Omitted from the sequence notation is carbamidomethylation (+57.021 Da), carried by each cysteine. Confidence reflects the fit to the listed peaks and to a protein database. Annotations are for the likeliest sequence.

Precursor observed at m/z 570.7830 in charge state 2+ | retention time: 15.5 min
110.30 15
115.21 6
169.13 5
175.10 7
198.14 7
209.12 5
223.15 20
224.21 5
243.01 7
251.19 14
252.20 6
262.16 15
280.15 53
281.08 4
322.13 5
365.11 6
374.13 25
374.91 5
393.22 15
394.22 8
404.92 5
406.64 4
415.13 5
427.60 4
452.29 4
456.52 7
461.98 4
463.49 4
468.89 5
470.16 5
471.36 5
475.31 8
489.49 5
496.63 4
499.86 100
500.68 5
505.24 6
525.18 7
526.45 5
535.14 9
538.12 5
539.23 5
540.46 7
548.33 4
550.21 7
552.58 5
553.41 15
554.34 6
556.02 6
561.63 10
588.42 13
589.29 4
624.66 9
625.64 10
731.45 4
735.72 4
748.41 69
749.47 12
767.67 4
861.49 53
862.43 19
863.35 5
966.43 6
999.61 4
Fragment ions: imm H 110.30; a2 115.21; y1 175.10; b3-H2O 262.16; b3 280.15; y3 374.13; b4 393.22; y8^2+ 499.86; b5-H2O or y9^2+ 535.14; b5 553.41; b5 isotope 554.34; parent-H2O^2+ 561.63; y5 588.42; y5 isotope 589.29; y6-NH3 731.45; y6 748.41; y6 isotope 749.47; y7 861.49; y7 isotope 862.43; b9 966.43
Peptide call: AAHLCVDAQR
Conf.: near certain
Formula: C46H77N17O15S
Monoisotopic mass: 1139.5506 Da
Precursor mass error: +0.8 ppm
Intensity explained: 63%
Cleavages seen: 6 of 9
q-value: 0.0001
Stretches of unproven order: V6-D7, A8-Q9

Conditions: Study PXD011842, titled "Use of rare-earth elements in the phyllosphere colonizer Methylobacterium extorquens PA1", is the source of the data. The origin of the sample is Methylorubrum extorquens PA1. Recorded for this sample: strain: PA1; material: bacterial cells; setting: in planta (Arabidopsis thaliana phyllosphere). Proteolysis was carried out with trypsin. Mass spectrometer: Orbitrap Fusion. Fragmentation method: HCD. Fragment tolerance: 0.5 m/z.